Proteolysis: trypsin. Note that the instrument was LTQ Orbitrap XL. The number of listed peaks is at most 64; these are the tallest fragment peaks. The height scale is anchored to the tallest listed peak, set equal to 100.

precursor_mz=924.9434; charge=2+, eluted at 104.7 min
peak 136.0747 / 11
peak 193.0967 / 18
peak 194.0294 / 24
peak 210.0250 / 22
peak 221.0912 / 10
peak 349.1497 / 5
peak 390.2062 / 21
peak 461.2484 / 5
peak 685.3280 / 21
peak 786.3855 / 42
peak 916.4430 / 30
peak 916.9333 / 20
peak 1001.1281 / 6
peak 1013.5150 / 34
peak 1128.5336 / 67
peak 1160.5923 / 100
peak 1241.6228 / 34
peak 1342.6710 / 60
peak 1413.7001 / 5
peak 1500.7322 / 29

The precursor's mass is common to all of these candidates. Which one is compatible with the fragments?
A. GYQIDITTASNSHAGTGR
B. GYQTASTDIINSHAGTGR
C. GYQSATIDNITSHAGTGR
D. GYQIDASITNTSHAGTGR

C = GYQSATIDNITSHAGTGR.

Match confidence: confident, 99%
Assigned peaks:
| m/z | ion |
|---|---|
| 136.07 | imm(Y) |
| 193.10 | a2 |
| 221.09 | b2 |
| 349.15 | b3 |
| 390.21 | y4 |
| 461.25 | y5 |
| 685.33 | y7 |
| 786.39 | y8 |
| 916.44 | precursor-NH3(2+) |
| 1013.52 | y10 |
| 1128.53 | y11 |
| 1241.62 | y12 |
| 1342.67 | y13 |
| 1413.70 | y14 |
| 1500.73 | y15 |